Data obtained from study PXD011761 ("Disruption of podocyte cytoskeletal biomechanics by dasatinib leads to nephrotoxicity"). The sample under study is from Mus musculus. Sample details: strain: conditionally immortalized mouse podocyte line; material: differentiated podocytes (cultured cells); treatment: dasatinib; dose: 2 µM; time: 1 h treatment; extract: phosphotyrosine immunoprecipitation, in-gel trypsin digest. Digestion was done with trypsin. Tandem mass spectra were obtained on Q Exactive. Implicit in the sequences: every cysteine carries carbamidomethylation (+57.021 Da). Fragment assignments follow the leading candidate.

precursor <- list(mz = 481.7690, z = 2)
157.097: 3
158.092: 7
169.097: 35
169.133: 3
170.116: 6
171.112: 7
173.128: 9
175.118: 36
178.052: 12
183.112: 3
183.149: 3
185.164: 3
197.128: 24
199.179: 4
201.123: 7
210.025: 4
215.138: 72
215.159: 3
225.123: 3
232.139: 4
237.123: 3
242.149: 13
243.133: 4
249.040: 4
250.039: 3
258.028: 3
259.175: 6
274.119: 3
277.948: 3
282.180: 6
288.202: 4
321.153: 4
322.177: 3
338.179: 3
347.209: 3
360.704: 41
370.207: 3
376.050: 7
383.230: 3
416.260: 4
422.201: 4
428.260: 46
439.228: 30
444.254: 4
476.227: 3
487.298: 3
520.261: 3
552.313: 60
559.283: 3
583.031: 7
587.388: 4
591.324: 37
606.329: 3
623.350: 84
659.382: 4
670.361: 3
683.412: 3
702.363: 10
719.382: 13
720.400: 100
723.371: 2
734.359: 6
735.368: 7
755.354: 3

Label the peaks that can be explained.
* 158.092 = y1-NH3+
* 169.097 = int. PA
* 175.118 = y1+
* 215.138 = a2+
* 225.123 = b2-H2O+
* 243.133 = b2+
* 282.180 = int. IPA
* 321.153 = y2-NH3+
* 322.177 = b3-H2O+
* 338.179 = y2+
* 360.704 = y6++
* 383.230 = int. PAIT
* 422.201 = y3-NH3+
* 439.228 = y3+
* 552.313 = y4+
* 623.350 = y5+
* 720.400 = y6+

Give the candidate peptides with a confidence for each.
1) EIPAITYR [confident, 99%]

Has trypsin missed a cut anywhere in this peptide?
Count: 0.